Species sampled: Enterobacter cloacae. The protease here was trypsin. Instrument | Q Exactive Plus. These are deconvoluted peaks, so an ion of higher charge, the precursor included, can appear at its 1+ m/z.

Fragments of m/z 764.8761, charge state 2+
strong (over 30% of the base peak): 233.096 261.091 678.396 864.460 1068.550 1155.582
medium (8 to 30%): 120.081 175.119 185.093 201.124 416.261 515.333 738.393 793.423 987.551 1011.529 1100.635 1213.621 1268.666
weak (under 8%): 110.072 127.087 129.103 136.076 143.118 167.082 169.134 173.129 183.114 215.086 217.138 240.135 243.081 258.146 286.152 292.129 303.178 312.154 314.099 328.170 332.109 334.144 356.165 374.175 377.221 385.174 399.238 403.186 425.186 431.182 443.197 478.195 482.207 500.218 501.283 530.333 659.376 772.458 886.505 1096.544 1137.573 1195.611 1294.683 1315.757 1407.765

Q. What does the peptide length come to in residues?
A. The peptide is 13 residues long.

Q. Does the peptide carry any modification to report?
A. Negative.

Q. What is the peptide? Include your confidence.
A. {"EMISGFADYVLQR": "very strong"}

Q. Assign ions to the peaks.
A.
immonium F	120.081
immonium Y	136.076
internal IS-CO	173.129
y1	175.119
internal IS-H2O	183.114
internal IS	201.124
a2	233.096
internal ISG-H2O	240.135
b2-H2O	243.081
internal ISG	258.146
b2	261.091
y2-NH3	286.152
internal SGF	292.129
y2	303.178
b3-H2O	356.165
b3	374.175
y3-NH3	399.238
y3	416.261
b4-H2O	443.197
b5-H2O	500.218
y4	515.333
y5	678.396
y6	793.423
y7	864.460
y8	1011.529
y9	1068.550
y10-H2O	1137.573
y10	1155.582
y11	1268.666

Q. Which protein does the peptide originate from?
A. Cupin domain-containing protein (DP202_10945, A0A330GDL3), residues 209 to 221 (other genes whose proteins hold it: 10).

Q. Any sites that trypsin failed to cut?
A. The peptide contains none.

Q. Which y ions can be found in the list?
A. y1, y2, y3, y4, y5, y6, y7, y8, y9, y10 and y11.